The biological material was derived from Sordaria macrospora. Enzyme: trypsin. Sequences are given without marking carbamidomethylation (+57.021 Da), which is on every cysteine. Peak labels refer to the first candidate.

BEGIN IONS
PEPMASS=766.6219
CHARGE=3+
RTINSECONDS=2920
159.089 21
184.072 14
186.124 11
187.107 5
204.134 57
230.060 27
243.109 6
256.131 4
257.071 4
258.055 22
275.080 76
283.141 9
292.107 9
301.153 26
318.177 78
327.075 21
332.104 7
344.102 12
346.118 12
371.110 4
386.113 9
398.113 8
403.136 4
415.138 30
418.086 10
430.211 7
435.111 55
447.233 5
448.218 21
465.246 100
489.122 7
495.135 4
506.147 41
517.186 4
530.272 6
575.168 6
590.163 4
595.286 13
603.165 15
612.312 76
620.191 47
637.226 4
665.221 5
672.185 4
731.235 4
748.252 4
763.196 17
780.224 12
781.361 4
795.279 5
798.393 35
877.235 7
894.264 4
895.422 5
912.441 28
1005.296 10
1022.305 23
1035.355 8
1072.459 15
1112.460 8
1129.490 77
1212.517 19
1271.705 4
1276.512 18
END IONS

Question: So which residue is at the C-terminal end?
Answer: It is lysine (K).

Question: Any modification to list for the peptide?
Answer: Yes. The peptide carries the following: oxidation on M9.

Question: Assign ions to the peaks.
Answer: 204.134: y2 | 318.177: y3 | 465.246: y4 | 612.312: y5 | 798.393: y6 | 912.441: y7 | 1072.459: y8 | 1129.490: y9 | 1276.512: y10 | 275.080: b2 | 435.111: b3 | 506.147: b4 | 620.191: b5 | 780.224: b6 | 894.264: b7 | 186.124: y2-H2O | 187.107: y2-NH3 | 301.153: y3-NH3 | 447.233: y4-H2O | 448.218: y4-NH3 | 595.286: y5-NH3 | 781.361: y6-NH3 | 1112.460: y9-NH3 | 1212.517: y10-CH4SO | 257.071: b2-H2O | 258.055: b2-NH3 | 418.086: b3-NH3 | 489.122: b4-NH3 | 603.165: b5-NH3 | 763.196: b6-NH3 | 877.235: b7-NH3 | 1005.296: b8-NH3 | 243.109: internal-NQ | 332.104: internal-GCN | 346.118: internal-NCA | 403.136: internal-CNQ | 517.186: internal-NCNQ

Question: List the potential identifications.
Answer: CNCANCNQM[Oxidation]GCNWFFNGK
Confidence: 0.99
Lower-ranked matches: none

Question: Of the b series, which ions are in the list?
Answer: b2, b3, b4, b5, b6 and b7.

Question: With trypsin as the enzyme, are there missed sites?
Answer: None.

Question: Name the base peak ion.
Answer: At m/z 465.246 the ion is y4, which denotes the last 4 residues (FNGK), charge 1+.